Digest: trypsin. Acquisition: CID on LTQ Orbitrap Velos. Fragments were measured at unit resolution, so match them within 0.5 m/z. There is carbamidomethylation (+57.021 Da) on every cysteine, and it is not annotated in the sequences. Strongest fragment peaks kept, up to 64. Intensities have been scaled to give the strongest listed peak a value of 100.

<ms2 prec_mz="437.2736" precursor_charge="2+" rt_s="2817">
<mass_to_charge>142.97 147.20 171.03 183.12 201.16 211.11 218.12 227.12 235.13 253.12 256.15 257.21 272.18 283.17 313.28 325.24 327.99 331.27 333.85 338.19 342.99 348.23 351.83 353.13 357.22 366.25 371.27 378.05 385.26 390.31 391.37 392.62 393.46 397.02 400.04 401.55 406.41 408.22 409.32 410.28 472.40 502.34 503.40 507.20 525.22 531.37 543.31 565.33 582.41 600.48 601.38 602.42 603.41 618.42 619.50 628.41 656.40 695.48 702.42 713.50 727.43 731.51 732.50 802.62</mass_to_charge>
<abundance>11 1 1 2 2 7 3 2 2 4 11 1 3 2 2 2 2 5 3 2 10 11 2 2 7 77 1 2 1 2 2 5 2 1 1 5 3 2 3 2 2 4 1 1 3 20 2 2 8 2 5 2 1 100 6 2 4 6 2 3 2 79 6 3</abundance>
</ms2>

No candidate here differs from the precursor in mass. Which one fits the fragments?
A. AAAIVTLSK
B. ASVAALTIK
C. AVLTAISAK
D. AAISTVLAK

Option D. Matched b and y ions stand at 7 for A, 5 for B, 9 for C and 15 for D.

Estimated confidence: near certain, 99%
Fragment matches: 218.12: y2, 331.27: y3, 531.37: y5, 618.42: y6, 731.51: y7, 366.25: y7(2+), 802.62: y8, 142.97: b2, 256.15: b3, 543.31: b6, 656.40: b7, 727.43: b8, 201.16: y2-NH3, 601.38: y6-NH3, 713.50: y7-H2O, 325.24: b4-H2O, 525.22: b6-H2O, 602.42: y6-NH3 13C, 619.50: y6 13C, 732.50: y7 13C